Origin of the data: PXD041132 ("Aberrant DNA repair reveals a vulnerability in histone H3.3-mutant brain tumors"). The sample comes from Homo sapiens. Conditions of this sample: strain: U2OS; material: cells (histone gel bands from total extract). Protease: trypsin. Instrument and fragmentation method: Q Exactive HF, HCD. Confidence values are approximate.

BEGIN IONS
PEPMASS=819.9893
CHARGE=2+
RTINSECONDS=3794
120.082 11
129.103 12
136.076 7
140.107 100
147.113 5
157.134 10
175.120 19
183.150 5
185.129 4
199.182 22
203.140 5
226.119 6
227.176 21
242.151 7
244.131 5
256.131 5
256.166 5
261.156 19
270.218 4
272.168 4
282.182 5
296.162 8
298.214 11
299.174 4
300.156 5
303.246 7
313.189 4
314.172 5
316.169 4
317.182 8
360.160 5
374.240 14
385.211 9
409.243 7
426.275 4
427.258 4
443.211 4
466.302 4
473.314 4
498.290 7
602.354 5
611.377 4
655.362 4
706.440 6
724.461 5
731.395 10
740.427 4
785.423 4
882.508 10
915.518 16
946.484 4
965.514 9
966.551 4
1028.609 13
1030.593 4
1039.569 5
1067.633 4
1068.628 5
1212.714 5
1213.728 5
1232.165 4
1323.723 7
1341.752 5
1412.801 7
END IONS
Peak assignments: 199.182 -> a2 | 227.176 -> b2 | 261.156 -> y2 | 915.518 -> y7 | 374.240 -> y3 | 1028.609 -> y8 | 129.103 -> y1-H2O | 298.214 -> b3 | 731.395 -> y6 | 385.211 -> internal-AEK[Propionyl] | 296.162 -> internal-LAE-H2O | 1412.801 -> y11 | 498.290 -> internal-LAEK[Propionyl] | 409.243 -> b4-H2O | 244.131 -> y2-NH3 | 147.113 -> y1 | 1212.714 -> y9 | 314.172 -> internal-LAE | 1341.752 -> y10 | 724.461 -> b6 | 602.354 -> y5 | 270.218 -> a3 | 473.314 -> y4 | 427.258 -> b4 | 611.377 -> b5
Top candidate: LLAEK[Propionyl]LK[Propionyl]EEVINK, 90%
Formula: C75H131N17O23
Calculated mass: 1637.9604 Da
Precursor mass error: +2.2 ppm
Matched intensity: 41%
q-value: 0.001
Neutral mass: 1637.964 Da
Order taken from the database: none